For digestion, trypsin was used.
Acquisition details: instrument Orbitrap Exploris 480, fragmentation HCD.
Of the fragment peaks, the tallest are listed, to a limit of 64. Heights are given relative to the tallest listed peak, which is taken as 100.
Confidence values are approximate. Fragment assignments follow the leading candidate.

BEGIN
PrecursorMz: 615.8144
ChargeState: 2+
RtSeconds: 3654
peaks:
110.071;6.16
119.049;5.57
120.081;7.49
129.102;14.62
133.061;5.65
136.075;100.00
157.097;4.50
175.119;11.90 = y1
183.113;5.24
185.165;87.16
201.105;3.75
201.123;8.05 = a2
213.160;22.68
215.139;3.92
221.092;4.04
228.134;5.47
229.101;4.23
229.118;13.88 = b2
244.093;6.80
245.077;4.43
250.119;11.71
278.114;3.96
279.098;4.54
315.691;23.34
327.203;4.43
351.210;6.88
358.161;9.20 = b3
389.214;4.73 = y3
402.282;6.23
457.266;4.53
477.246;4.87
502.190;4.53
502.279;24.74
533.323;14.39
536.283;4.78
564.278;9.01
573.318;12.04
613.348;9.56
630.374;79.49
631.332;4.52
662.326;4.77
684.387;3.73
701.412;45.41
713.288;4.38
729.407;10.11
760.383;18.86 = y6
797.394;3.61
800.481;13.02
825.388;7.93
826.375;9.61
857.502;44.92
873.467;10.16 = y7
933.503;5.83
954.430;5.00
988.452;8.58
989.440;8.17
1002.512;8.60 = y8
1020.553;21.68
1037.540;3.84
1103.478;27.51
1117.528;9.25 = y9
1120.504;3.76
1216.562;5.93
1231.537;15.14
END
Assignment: LDELEEIVDR (90%)
PTMs: none; Elemental formula: C52H87N13O21; Mass error: +0.2 ppm; Matched intensity: 11%; Peptide ends: one end was not made by the enzyme